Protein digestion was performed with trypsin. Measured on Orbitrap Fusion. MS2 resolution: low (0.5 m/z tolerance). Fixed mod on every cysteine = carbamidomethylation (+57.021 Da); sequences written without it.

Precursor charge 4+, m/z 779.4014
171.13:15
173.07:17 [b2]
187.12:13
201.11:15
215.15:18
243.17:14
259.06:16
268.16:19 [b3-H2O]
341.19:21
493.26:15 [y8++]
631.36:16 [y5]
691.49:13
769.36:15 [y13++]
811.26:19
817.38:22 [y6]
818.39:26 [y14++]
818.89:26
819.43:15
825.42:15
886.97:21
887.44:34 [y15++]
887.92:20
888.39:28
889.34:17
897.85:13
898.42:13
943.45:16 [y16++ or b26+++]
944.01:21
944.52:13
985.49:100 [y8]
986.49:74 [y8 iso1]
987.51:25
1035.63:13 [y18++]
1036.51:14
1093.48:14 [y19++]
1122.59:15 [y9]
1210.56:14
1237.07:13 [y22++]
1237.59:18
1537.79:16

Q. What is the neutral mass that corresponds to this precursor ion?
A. Multiplying (m/z − 1.00728) by 4 gives a neutral mass of 3113.576 Da.

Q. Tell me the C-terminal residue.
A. The residue is arginine (R).

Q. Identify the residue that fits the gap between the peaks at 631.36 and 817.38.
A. A gap of 186.02 fits tryptophan (W), residue mass 186.08.

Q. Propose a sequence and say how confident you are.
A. {"ATLEEVTDADALLHVVDLSHPAWQSQIR": "99%"}

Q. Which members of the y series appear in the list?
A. y5, y6, y8, y9, y13, y14, y15, y18, y19 and y22.

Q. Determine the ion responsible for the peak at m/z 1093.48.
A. m/z 1093.48 is labelled y19++, which refers to the last 19 residues (DALLHVVDLSHPAWQSQIR), charge 2+.